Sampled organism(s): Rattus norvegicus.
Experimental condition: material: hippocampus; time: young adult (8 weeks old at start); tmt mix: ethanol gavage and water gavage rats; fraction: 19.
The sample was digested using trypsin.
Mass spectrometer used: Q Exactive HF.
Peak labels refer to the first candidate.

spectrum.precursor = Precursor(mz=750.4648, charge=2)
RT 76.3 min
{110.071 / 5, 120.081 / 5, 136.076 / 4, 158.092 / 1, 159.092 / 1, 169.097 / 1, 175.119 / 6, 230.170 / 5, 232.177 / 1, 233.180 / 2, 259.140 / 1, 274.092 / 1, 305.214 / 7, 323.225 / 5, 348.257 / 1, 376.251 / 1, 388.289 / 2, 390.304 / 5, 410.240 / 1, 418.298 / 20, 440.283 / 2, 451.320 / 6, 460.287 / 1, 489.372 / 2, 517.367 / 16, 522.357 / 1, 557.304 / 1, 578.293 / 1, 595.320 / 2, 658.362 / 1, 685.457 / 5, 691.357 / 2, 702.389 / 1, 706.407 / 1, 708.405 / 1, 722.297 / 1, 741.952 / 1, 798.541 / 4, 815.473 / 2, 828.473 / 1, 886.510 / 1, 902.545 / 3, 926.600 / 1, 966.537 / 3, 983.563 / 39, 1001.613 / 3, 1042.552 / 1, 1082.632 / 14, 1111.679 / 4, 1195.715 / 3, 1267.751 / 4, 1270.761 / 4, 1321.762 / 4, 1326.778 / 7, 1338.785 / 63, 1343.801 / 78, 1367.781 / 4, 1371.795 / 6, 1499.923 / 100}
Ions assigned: 158.09 y1-NH3, 175.12 y1, 259.14 y2-NH3, 305.21 intact tag, 390.30 a1, 410.24 int(PALQ), 418.30 b1, 460.29 y4, 489.37 a2, 517.37 b2, 557.30 y5-NH3, 595.32 int(PALQNA), 685.46 b4, 702.39 y6, 741.95 precursor-NH3++, 798.54 b5, 815.47 y7, 886.51 y8, 926.60 b6, 966.54 y9-NH3, 983.56 y9, 1082.63 y10, 1111.68 b8, 1499.92 precursor
Sequence: [+304.2071]-LVPALQNAITR
Conf.: 99%
Runners-up: none
Mods: a TMTpro tag on the N-terminus
Molecular formula: C61[13C]7H119N17[15N]2O18
Calculated mass: 1498.9156 Da
Matched intensity: 51%
Backbone bonds with an ion: 9 of 10
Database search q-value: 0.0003
Measured neutral mass: 1498.915 Da
Residues whose order the peaks leave open: I9-T10